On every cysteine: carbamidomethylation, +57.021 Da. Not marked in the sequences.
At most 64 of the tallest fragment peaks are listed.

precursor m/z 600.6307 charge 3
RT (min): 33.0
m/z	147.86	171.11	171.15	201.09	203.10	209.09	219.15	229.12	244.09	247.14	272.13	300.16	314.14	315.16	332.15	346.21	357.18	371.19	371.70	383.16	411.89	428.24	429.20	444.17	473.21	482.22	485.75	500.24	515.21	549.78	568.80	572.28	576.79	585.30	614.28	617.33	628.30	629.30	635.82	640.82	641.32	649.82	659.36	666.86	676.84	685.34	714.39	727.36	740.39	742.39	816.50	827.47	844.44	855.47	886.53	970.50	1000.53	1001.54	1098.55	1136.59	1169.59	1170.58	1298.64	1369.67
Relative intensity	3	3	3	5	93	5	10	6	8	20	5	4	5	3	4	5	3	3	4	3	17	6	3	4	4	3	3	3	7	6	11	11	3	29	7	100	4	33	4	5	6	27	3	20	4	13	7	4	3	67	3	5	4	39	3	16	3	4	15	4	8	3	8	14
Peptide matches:
- RGDGSVGLIDQAEAVEPS | 99%
Monoisotopic mass: 1798.8697 Da | Precursor error: +0.3 ppm | Matched intensity: 63% | Bonds covered: 12 of 17 | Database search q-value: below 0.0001 | Protein match: Ribosome hibernation promoting factor (hpf, A0A0D8FUW9) | Location: 166-183
What each peak is: 203.10 is y2+ | 742.39 is b8+ | 855.47 is b9+ | 629.30 is b7+ | 585.30 is b12++ | 649.82 is b13++ | 970.50 is b10+ | 1098.55 is b11+ | 1369.67 is b14+ | 685.34 is b14++ | 572.28 is b6+ | 1298.64 is b13+ | 1169.59 is b12+ | 244.09 is int. DQ | 714.39 is a8+ | 549.78 is b11++ | 229.12 is int. ID | 428.24 is b9++ | 272.13 is int. AEA | 640.82 is b13-H2O++ | 201.09 is int. AE | 827.47 is a9+ | 314.14 is y3-H2O+ | 371.70 is b8++ | 332.15 is y3+ | 444.17 is int. DQAE | 300.16 is int. EAV | 473.21 is b5+ | 357.18 is int. IDQ | 171.11 is int. GL | 576.79 is b12-NH3++ | 485.75 is b10++ | 429.20 is int. EAVE | 371.19 is int. AEAV

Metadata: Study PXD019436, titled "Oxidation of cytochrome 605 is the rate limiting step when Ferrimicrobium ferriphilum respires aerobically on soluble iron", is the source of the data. Source species: Ferrimicrobium acidiphilum DSM 19497. The study asks which respiratory proteins let the acidophilic actinobacterium Ferrimicrobium acidiphilum oxidise extracellular ferrous iron, combining in situ absorbance kinetics on intact cells with genomic and proteomic analysis. For the proteome, a single cell pellet was digested and fractionated offline into 12 fractions, each analysed by LC-MS/MS. Experimental condition: strain: DSM 19497; material: cells. Protease used: trypsin. Spectra were acquired by HCD fragmentation; the instrument was Orbitrap Fusion.